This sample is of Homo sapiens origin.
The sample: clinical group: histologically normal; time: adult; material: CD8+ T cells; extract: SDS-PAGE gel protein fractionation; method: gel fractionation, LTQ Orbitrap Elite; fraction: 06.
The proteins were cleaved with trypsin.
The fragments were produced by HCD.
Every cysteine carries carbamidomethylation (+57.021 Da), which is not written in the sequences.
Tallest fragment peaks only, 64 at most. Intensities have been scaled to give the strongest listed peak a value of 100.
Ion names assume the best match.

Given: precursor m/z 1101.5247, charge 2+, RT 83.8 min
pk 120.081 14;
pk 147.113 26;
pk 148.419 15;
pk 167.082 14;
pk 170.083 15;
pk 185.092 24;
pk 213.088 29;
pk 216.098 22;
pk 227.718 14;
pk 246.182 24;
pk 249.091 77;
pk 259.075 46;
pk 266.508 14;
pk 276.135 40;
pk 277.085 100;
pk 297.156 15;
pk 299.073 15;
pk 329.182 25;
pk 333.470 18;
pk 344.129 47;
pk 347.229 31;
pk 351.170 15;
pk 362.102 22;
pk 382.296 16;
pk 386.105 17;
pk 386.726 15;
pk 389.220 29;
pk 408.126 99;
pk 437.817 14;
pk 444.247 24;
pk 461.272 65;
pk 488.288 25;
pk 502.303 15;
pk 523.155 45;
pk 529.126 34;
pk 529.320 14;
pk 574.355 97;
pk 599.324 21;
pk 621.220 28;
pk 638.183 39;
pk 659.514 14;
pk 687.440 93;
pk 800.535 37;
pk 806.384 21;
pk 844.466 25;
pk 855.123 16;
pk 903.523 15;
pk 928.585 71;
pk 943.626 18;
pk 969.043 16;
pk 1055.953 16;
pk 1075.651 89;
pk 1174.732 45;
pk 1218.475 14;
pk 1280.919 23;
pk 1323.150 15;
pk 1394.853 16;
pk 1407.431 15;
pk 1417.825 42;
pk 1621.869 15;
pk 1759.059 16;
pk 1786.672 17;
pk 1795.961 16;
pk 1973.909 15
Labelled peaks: 277.085 b2, 408.126 b3, 574.355 y5, 687.440 y6, 1075.651 y9, 249.091 a2, 928.585 y8, 461.272 y4, 344.129 b3-CH4SO, 259.075 b2-H2O, 1174.732 y10, 523.155 b4, 276.135 internal-FQ, 638.183 b5, 347.229 y3, 213.088 b2-CH4SO, 389.220 internal-FQI, 147.113 y1, 488.288 internal-VFQI, 329.182 internal-LNT, 246.182 y2, 444.247 y4-NH3, 216.098 internal-NT, 362.102 internal-MDD, 502.303 internal-FQIL, 120.081 F immonium, 529.320 y9-H2O++
Proposed peptide: M(ox)EMDDFNEVFQILLNTVK [99%]
Modified residues: oxidation on M1; Molecular formula: C97H152N22O32S2; Intensity explained: 65%; Protein match: Protein diaphanous homolog 1 (DIAPH1, O60610); Residues: 385-402; Organism: Homo sapiens; Order taken from the database: M1-E2, F6-E8, Q11-I12